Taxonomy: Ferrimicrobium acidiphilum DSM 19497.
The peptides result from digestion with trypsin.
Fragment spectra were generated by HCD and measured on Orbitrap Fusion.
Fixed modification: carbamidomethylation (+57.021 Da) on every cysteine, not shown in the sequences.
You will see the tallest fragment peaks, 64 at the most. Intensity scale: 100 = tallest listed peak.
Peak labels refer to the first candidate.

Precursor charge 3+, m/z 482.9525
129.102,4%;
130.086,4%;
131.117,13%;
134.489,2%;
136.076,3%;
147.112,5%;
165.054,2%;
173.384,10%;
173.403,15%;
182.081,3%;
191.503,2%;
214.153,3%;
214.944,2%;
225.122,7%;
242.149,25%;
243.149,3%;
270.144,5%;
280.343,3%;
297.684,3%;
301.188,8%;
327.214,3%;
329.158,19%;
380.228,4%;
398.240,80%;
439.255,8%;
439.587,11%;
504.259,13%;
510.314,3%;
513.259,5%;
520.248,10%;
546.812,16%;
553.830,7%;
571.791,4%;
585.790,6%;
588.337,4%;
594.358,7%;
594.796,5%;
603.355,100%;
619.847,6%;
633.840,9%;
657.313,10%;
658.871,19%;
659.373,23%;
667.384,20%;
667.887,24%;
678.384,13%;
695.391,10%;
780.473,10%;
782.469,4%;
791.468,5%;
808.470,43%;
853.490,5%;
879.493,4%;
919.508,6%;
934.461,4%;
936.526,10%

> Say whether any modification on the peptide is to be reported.
No, nothing to report.

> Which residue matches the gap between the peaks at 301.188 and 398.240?
The gap equals 97.052 and corresponds to proline (P), which has a residue mass of 97.053.

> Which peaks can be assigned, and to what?
147.112 y1; 301.188 y3; 398.240 y4; 594.358 y6; 297.684 y6(2+); 879.493 y9; 546.812 y11(2+); 603.355 y12(2+); 667.384 y13(2+); 242.149 b2; 853.490 b8; 129.102 y1-H2O; 130.086 y1-NH3; 380.228 y4-H2O; 678.384 y7-NH3; 658.871 y13-NH3(2+); 225.122 b2-NH3; 214.153 a2; 327.214 int LGR; 659.373 y13-NH3(2+) iso1; 667.887 y13(2+) iso1

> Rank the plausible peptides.
LQLGRPSTPVPPGK (near certain, 99%)

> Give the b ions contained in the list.
b2 and b8.

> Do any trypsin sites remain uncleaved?
No, none.